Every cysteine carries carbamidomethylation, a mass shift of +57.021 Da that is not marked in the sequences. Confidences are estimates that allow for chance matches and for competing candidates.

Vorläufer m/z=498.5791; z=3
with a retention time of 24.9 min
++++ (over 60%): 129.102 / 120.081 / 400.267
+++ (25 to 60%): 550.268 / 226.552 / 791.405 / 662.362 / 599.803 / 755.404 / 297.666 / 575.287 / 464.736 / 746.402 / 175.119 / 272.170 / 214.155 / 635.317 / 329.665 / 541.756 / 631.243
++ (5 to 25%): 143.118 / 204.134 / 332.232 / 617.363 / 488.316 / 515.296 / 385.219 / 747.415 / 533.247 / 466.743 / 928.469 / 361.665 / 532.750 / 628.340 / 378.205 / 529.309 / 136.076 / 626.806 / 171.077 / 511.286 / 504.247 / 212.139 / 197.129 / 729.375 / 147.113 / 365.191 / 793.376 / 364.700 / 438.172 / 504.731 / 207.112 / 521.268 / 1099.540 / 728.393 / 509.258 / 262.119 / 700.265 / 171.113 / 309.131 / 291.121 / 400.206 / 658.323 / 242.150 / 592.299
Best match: QSFNDGVEEGVKGK (prob. 0.99)
Modified residues: none | Theoretical neutral mass: 1492.7158 Da | Backbone bonds with an ion: 7 of 13 | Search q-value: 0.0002 | Observed mass: 1492.715 Da
Interpreted peaks:
* 129.102 = y1-H2O
* 120.081 = immonium F
* 746.402 = y7
* 631.243 = b6-H2O
* 204.134 = y2
* 332.232 = y3
* 617.363 = y6
* 488.316 = y5
* 729.375 = y7-NH3
* 147.113 = y1
* 365.191 = y7-NH3^2+
* 364.700 = y7-H2O^2+
* 728.393 = y7-H2O
* 509.258 = y10^2+

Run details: Organism: Fervidobacterium pennivorans DSM 9078. Sample conditions: strain: DSM 9078; genome: CP003260. Digested with trypsin. Acquisition was done on Orbitrap Exploris 480.